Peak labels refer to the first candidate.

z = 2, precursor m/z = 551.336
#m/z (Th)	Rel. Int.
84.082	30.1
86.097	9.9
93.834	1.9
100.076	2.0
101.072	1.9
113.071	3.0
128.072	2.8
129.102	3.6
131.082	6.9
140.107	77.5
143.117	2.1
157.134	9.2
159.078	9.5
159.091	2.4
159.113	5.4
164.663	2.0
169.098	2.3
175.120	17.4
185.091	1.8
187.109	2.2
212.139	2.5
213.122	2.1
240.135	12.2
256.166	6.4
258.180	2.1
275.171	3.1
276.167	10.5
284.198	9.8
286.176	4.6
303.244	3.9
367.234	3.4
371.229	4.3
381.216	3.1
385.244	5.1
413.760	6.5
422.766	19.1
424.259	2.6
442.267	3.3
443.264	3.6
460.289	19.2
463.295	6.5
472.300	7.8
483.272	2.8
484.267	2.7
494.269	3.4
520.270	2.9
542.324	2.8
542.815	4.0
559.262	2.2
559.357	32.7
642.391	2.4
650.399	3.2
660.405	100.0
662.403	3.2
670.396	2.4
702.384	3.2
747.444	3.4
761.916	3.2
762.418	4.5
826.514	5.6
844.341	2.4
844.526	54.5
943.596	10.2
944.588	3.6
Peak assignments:
- y1, 175.120
- y2, 276.167
- y3, 460.289
- y4, 559.357
- y5, 660.405
- y6, 844.526
- y6 2+, 422.766
- y7, 943.596
- y7 2+, 472.300
- b2, 159.078
- b4, 442.267
- b7 2+, 413.760
- y3-NH3, 443.264
- y7-H2O 2+, 463.295
- b3-H2O, 240.135
- b4-H2O, 424.259
- b4-NH3 2+, 213.122
- a2, 131.082
- internal SV-CO, 159.113
- internal SV-H2O, 169.098
- internal SV, 187.109
- internal K[Propionyl]T-CO, 258.180
- internal VK[Propionyl], 284.198
- internal K[Propionyl]T, 286.176
- internal VK[Propionyl]T-H2O, 367.234
- internal SVK[Propionyl], 371.229
- internal VK[Propionyl]T, 385.244
Best match: ASVK[Propionyl]TVK[Propionyl]TR
Confidence in the match: strong, 90%
Modified residues: propionylation on K4 and propionylation on K7; Chemical formula: C48H88N14O15; Intensity explained: 62%; Bonds covered: 7 of 8; Protein match: Syntaxin-18 (STX18, Q9P2W9); Neutral mass: 1100.657 Da; Order taken from the database: A1-S2

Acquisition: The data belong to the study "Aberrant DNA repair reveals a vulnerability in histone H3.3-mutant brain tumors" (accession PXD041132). The sample material stems from Homo sapiens. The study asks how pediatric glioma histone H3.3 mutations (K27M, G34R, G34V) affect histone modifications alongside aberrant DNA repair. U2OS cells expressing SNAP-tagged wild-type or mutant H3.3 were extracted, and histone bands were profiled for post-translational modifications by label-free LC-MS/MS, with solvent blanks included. Recorded for this sample: strain: U2OS; material: cells (histone gel bands from total extract). Proteins were proteolysed with trypsin. MS/MS on Q Exactive HF, fragmentation by HCD.